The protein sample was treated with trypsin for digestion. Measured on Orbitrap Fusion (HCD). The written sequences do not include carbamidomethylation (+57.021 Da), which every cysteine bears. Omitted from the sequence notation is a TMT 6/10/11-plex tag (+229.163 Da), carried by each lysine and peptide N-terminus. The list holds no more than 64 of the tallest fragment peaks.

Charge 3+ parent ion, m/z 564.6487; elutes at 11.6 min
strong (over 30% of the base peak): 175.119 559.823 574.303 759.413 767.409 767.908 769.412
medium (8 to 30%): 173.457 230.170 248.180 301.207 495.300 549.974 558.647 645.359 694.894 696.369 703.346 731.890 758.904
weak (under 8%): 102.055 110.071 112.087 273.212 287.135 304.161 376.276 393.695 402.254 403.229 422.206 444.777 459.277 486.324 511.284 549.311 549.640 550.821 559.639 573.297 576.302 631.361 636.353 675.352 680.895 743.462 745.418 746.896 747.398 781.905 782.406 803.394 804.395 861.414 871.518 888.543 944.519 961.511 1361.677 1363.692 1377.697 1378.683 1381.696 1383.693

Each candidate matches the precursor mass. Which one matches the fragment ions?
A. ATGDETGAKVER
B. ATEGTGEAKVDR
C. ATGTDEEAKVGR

ATGDETGAKVER, listed as A. In terms of matched b and y ions, the counts are 18 for A, 5 for B and 10 for C.

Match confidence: 0.99
Peak identities: 102.055 = Imm-E; 112.087 = Imm-R-NH3; 175.119 = y1; 230.170 = whole tag; 273.212 = a1; 287.135 = y2-NH3; 301.207 = b1; 304.161 = y2; 402.254 = b2; 403.229 = y3; 444.777 = y6²⁺; 459.277 = b3; 486.324 = internal GAK; 495.300 = y7²⁺; 550.821 = y8-H2O²⁺; 558.647 = parent-H2O³⁺; 559.823 = y8²⁺; 574.303 = b4; 636.353 = b9-H2O²⁺; 645.359 = b9²⁺; 675.352 = a5; 694.894 = b10²⁺; 696.369 = y11²⁺; 703.346 = b5; 743.462 = y4-NH3; 759.413 = b11²⁺; 804.395 = b6; 861.414 = b7; 871.518 = y6-NH3; 888.543 = y6